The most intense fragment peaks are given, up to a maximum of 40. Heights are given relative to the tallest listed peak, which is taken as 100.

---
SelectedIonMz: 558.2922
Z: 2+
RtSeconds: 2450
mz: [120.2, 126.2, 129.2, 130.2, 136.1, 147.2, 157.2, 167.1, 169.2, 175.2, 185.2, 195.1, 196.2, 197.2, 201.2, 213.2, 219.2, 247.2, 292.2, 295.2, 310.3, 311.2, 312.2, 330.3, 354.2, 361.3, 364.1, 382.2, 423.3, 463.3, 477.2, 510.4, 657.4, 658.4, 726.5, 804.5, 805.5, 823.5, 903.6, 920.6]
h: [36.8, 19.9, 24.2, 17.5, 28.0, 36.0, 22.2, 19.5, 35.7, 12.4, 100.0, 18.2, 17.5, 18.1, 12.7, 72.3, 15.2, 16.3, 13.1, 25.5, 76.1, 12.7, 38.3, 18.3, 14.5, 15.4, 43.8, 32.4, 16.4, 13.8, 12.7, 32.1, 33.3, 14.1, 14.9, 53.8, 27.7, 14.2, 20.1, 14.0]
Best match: DPVFFSIYK - 99%
Formula: C56H78N10O14
Monoisotopic mass: 1114.5699 Da
Precursor error: -0.0 ppm
Share of listed intensity explained: 62%
Bond coverage: 7 of 8
Neutral mass: 1114.570 Da
Order not fixed by the main ion series: D1-P2
What each peak is: 147.2 y1, 310.3 y2, 423.3 y3, 510.4 y4, 657.4 y5, 804.5 y6, 903.6 y7, 213.2 b2, 312.2 b3, 129.2 y1-H2O, 292.2 y2-H2O, 195.1 b2-H2O, 295.2 b3-NH3, 185.2 a2, 120.2 imm F, 136.1 imm Y, 658.4 y5 iso1, 805.5 y6 iso1

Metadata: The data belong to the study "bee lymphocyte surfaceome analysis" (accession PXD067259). Organism: Apis mellifera. Sample conditions: material: hemocytes; extract: cell-surface tryptic shaving peptides. The sample was digested using trypsin. Fragmentation: HCD; instrument: Orbitrap Exploris 240. MS2 resolution: low (0.5 m/z tolerance).